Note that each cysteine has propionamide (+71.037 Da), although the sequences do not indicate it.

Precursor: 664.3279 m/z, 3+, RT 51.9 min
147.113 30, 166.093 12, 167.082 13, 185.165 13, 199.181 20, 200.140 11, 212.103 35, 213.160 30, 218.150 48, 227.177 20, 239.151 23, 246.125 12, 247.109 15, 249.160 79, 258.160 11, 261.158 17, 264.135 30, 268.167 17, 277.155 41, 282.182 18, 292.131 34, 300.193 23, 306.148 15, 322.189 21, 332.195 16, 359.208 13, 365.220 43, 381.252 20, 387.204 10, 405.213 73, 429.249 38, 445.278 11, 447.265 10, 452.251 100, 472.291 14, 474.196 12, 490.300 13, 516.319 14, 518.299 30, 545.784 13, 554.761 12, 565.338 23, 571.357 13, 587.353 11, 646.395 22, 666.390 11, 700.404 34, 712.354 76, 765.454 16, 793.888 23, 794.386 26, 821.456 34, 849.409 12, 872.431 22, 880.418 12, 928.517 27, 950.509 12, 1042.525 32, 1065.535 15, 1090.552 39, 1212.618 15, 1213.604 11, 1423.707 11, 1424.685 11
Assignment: LYQYPNFDEPHAALANK
Assignment confidence: 0.99
Modifications: none; Elemental formula: C92H131N23O27; Backbone bonds with an ion: 13 of 16; From protein: Eukaryotic translation initiation factor 2A (EIF2A, A0AAA9SB04); Position in protein: 200-216; Precursor neutral mass: 1989.962 Da; Stretches of unproven order: L1-Y2, P5-N6, P10-H11
Matched peaks:
147.11,y1
261.16,y2
332.20,y3
445.28,y4
516.32,y5
587.35,y6
821.46,y8
950.51,y9
1065.54,y10
1212.62,y11
1423.71,y13
712.35,y13(2+)
793.89,y14(2+)
277.16,b2
405.21,b3
849.41,y15-NH3(2+)
387.20,b3-H2O
249.16,a2
474.20,internal PNFD
794.39,y14(2+) 13C

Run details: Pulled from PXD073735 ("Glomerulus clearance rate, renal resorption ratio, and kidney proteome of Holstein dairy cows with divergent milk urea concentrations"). Derived from Bos taurus. The study asks why Holstein dairy cows with high milk urea concentrations have lower renal clearance of urea, uric acid and creatinine. It compares renal clearance and the kidney cortex and medulla proteome of 9 high-milk-urea cows with 9 low-milk-urea cows kept on the same diet. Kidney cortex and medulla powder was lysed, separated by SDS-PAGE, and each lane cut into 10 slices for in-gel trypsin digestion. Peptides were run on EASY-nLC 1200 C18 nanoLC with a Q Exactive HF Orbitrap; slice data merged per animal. Sample details: strain: German Holstein; material: kidney cortex and medulla; medium: total mixed ration, 15% crude protein. The digest was prepared with trypsin. Instrument | Q Exactive HF.